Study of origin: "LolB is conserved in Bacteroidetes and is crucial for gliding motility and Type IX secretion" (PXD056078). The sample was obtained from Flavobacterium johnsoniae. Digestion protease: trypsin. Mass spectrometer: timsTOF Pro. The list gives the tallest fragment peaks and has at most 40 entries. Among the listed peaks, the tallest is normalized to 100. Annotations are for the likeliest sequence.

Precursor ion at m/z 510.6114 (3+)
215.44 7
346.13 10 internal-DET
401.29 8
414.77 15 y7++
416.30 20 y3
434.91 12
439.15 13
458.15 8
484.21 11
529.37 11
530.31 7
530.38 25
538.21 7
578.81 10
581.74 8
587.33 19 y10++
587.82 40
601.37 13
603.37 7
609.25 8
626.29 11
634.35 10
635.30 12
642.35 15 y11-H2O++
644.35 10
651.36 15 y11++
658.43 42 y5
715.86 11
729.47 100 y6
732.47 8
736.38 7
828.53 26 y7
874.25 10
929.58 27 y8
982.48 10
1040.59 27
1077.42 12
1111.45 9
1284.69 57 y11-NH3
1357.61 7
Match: EVQDETVAEIIRK
Confidence: 0.99
Not ruled out: nothing close
Elemental formula: C65H112N18O24
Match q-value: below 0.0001
From protein: Calcineurin-like phosphoesterase (SAMN05444388_102505, A0A1M5JGP1)
Location: 732-744
Organism: Flavobacterium johnsoniae
Measured neutral mass: 1528.812 Da